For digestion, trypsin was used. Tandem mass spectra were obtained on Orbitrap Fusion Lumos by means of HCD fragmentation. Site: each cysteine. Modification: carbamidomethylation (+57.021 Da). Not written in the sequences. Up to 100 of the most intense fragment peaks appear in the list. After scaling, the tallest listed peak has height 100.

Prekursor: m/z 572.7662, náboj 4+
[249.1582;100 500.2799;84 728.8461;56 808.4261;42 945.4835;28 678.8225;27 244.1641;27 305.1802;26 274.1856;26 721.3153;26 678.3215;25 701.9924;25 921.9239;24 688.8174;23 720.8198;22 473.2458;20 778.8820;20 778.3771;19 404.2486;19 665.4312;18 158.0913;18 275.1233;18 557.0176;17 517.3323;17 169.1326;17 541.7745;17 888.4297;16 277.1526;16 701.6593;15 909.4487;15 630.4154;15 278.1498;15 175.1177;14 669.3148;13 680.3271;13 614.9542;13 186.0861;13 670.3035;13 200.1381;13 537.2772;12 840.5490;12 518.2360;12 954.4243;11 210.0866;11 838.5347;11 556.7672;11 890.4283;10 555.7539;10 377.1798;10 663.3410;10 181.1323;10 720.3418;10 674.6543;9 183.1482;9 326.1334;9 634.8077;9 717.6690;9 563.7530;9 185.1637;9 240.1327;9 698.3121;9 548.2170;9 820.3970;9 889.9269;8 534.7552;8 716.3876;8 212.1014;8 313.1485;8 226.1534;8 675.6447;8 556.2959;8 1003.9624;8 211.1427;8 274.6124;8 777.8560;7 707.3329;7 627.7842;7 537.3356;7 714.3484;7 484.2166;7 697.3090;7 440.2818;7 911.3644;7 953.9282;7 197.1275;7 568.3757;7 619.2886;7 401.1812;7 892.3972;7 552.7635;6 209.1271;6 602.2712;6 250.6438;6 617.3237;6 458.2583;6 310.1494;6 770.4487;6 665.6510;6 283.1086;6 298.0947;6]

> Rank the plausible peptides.
NAPVGM[+15.9949]M[+15.9949]VTSGEHHGTLQSFR
How sure: 0.99
Next best: none close

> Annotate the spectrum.
175.1177 -> y1; 537.2772 -> y4; 808.4261 -> y7; 945.4835 -> y8; 473.2458 -> y8^2+; 541.7745 -> y9^2+; 634.8077 -> y11^2+; 678.3215 -> y12^2+; 728.8461 -> y13^2+; 778.3771 -> y14^2+; 953.9282 -> y17^2+; 669.3148 -> y18^3+; 701.6593 -> y19^3+; 186.0861 -> b2; 921.9239 -> y17-CH4SO^2+; 158.0913 -> a2; 556.7672 -> p-CH4SO^4+; 401.1812 -> int. PVGM[+15.9949]; 548.2170 -> int. PVGM[+15.9949]M[+15.9949]; 557.0176 -> p-CH4SO^4+ 13C; 678.8225 -> y12^2+ 13C; 701.9924 -> y19^3+ 13C; 778.8820 -> y14^2+ 13C; 954.4243 -> y17^2+ 13C

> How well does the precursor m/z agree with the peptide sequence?
The error is -5.1 ppm relative to the theoretical m/z of 572.7691.